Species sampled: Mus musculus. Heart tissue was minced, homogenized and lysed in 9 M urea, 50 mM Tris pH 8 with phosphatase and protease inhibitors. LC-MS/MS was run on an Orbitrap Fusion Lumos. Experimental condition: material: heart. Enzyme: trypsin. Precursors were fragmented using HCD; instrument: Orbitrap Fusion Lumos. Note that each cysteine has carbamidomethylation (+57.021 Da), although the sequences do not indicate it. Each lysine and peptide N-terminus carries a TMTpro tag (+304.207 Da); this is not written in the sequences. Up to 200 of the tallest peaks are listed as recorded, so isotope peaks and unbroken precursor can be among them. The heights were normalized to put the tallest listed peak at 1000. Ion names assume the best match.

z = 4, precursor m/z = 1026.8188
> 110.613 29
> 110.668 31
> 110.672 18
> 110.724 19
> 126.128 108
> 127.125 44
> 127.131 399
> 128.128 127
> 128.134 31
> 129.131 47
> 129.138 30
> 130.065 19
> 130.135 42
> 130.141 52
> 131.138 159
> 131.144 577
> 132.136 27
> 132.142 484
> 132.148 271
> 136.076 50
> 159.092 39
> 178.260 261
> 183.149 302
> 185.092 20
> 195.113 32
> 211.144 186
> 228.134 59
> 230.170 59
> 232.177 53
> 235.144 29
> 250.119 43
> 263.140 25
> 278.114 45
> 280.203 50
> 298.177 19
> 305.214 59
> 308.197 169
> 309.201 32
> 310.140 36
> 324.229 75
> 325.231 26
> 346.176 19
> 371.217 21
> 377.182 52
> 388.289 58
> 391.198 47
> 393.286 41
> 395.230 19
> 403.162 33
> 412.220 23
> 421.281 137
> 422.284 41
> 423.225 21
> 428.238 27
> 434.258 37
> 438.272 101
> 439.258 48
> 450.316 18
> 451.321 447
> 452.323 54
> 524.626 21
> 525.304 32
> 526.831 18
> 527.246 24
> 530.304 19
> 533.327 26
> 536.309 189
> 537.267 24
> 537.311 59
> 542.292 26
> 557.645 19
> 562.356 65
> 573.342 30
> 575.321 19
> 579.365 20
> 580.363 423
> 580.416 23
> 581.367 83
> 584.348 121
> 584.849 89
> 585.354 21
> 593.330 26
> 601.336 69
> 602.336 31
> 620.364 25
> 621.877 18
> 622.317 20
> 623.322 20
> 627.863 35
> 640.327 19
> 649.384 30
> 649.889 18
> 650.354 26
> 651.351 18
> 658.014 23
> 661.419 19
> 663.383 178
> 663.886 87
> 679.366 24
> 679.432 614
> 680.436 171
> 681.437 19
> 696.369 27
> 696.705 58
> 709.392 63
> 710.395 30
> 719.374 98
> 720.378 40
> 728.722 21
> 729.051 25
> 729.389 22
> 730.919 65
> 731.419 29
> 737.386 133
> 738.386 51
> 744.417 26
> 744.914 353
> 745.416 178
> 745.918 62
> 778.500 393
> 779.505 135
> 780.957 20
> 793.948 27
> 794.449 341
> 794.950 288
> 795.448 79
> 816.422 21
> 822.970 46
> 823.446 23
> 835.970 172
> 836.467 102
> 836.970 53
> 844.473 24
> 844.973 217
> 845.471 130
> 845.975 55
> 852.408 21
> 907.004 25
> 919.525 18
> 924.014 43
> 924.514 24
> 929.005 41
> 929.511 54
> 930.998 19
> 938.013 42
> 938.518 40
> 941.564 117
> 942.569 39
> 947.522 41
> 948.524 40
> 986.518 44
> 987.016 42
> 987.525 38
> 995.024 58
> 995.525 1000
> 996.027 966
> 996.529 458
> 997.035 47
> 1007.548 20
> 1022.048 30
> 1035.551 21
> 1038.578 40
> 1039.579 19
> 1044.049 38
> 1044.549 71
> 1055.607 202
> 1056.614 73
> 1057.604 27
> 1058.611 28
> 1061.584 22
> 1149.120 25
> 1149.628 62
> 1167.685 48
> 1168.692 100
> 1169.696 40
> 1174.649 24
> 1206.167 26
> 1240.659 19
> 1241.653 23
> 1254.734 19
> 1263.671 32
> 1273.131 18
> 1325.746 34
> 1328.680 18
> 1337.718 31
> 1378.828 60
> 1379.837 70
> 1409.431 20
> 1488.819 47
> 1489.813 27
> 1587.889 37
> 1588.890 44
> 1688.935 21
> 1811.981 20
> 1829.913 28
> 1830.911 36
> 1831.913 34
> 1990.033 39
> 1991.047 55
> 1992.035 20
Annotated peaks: y1 at 451.32, y2 at 580.36, y3 at 679.43, y4 at 778.50, y5 at 941.56, y6 at 1055.61, y7 at 1168.69, y9 at 1378.83, b1 at 434.26, b2 at 533.33, b3 at 620.36, b4++ at 526.83, b5 at 1167.69, b5++ at 584.35, b6++ at 627.86, b7 at 1325.75, b7++ at 663.38, b8 at 1488.82, b8++ at 744.91, b9 at 1587.89, b9++ at 794.45, b10 at 1688.94, b10++ at 844.97, b11++ at 938.01, b12 at 1990.03, b12++ at 995.53, b13++ at 1044.05, b15++ at 1149.12, y2-H2O at 562.36, y3-H2O at 661.42, y6-NH3 at 1038.58, b10-H2O++ at 835.97, b11-H2O++ at 929.01, b12-H2O++ at 986.52, internal PI-CO at 183.15, internal SP at 185.09, internal PP at 195.11, internal PI at 211.14, internal IN at 228.13, internal YV-CO at 235.14, internal NY-CO at 250.12, internal YV at 263.14, internal NY at 278.11, internal SPI at 298.18, internal PPI at 308.20, internal DPP at 310.14, internal PII at 324.23, internal NYV at 377.18, internal INY at 391.20, internal TWD at 403.16, internal PPII at 421.28, internal DPPI at 423.23, internal PIIN at 438.27, internal PIID at 439.26, internal PPIID at 536.31, internal PPIIDG at 593.33, internal PIINY at 601.34, Imm-Y at 136.08, Imm-W at 159.09, whole tag at 305.21, reporter at 126.13, reporter at 127.13, reporter at 127.13, reporter at 128.13, reporter at 128.13, reporter at 129.13, reporter at 129.14, reporter at 130.14, reporter at 130.14, reporter at 131.14, reporter at 131.14, reporter at 132.14, reporter at 132.14, reporter at 132.15, internal PPI isotope at 309.20, internal PII isotope at 325.23, internal PPII isotope at 422.28, y1 isotope at 452.32, internal PPIID isotope at 537.31, y2 isotope at 581.37, b5++ isotope at 584.85, b5++ 2nd isotope at 585.35, internal PIINY isotope at 602.34, b7++ isotope at 663.89, y3 isotope at 680.44, y3 2nd isotope at 681.44, b8++ isotope at 745.42, b8++ 2nd isotope at 745.92, y4 isotope at 779.51, b9++ isotope at 794.95, b9++ 2nd isotope at 795.45, b10-H2O++ isotope at 836.47, b10-H2O++ 2nd isotope at 836.97, b10++ isotope at 845.47, b10++ 2nd isotope at 845.98, b11-H2O++ isotope at 929.51, b11++ isotope at 938.52, y5 isotope at 942.57, b12-H2O++ isotope at 987.02, b12-H2O++ 2nd isotope at 987.53, b12++ isotope at 996.03, b12++ 2nd isotope at 996.53, b12++ 3rd isotope at 997.04, y6-NH3 isotope at 1039.58, b13++ isotope at 1044.55, y6 isotope at 1056.61, b15++ isotope at 1149.63, y7 isotope at 1169.70, y9 isotope at 1379.84, b8 isotope at 1489.81, b9 isotope at 1588.89, b12 isotope at 1991.05, b12 2nd isotope at 1992.04
Assignment: EVSKDSAYVTWDPPIIDGGSPIINYVVEK
Certainty: 99%
Modified residues: only the fixed ones | Chemical formula: C170[13C]21H298N36[15N]6O56 | Theoretical neutral mass: 4103.2288 Da | Cleavages seen: 22 of 28 | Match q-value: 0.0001 | Protein: Titin (Ttn, A2ASS6) | Residues: 21586-21614 | Protein's organism: Mus musculus | Precursor neutral mass: 4103.246 Da